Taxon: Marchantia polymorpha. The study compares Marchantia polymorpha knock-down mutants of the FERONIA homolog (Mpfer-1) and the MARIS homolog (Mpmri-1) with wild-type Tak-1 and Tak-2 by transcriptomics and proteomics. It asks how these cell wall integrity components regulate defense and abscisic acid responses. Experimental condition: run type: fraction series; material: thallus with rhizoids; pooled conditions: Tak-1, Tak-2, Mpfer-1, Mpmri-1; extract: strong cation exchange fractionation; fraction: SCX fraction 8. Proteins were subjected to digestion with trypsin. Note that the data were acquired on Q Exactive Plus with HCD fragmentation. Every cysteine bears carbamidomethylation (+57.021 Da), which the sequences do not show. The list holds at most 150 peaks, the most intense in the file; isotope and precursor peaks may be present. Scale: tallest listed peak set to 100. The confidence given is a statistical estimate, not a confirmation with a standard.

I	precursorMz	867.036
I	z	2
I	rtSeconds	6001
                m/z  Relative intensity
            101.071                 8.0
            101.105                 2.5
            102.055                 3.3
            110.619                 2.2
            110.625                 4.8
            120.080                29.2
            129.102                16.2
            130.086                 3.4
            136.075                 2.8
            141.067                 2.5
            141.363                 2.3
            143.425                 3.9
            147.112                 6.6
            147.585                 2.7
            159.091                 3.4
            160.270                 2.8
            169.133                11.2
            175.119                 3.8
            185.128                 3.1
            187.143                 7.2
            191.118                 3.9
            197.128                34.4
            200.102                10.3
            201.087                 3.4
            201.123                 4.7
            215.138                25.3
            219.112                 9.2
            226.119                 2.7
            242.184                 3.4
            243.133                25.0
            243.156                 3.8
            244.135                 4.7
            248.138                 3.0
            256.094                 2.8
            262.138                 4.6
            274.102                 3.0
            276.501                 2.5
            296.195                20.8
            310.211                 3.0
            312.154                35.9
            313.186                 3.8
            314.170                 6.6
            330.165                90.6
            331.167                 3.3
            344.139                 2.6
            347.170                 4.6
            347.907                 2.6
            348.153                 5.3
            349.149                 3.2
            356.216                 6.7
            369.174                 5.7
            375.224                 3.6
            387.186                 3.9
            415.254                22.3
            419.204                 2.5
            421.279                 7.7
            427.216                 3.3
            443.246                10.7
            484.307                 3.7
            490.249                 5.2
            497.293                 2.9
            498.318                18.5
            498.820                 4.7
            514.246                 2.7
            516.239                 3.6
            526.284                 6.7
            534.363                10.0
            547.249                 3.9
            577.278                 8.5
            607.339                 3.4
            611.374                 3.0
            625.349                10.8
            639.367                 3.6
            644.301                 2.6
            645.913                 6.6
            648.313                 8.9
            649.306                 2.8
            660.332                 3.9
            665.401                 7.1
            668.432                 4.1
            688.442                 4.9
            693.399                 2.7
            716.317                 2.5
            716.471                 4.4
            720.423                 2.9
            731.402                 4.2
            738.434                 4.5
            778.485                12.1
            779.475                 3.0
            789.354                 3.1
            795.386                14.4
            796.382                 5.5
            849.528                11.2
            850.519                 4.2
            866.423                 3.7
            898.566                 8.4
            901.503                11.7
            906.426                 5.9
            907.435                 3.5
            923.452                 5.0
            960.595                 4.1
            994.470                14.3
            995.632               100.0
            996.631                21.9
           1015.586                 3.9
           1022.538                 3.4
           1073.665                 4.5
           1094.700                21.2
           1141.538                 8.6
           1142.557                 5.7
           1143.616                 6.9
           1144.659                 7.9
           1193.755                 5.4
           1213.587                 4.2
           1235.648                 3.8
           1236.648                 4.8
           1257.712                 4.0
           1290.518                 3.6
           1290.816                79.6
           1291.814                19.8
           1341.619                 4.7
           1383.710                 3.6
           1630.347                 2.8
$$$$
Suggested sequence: ITDLPVVPPIIIMLAK
Chance of being right: 0.99
Modifications: none
Formula: C83H145N17O20S
Theoretical neutral mass: 1732.0573 Da
Intensity explained: 57%
Cleavages seen: 9 of 15
From protein: 4-coumarate--CoA ligase (AXG93_1513s1030, A0A176W9L3)
Protein positions: 289-304
Organism: Marchantia polymorpha
Measured neutral mass: 1732.057 Da
Peak annotations:
y9	995.632
b3	330.165
y12	1290.816
b3-18	312.154
b2-18	197.128
b2	215.138
a4	415.254
y9 isotope	996.631
y10	1094.700
PVV internal	296.195
y12 isotope	1291.814
y9^2+	498.318
y1-18	129.102
b4	443.246
PPIII internal	534.363
y8	898.566
PPII internal	421.279
a2	187.143
PPIIIM internal	665.401
y1	147.112
y12^2+	645.913
y11	1193.755
y6	688.442
y9^2+ isotope	498.820
y2-17	201.123
b7	738.434
b6	639.367
y1-17	130.086
b3 isotope	331.167
TDLP internal	427.216
LA internal	185.128
a6	611.374
LPV internal	310.211
b7-18	720.423
Imm-K	101.105
Probable co-eluting peptide: LKLELAQFAELEAFAQFASDLDK/3 at m/z 866.46, with b2 242.184, y2 262.138, y3 375.224, y4 490.249, y5 577.278, y6 648.313, b6 668.432, y7 795.386, y12 1341.619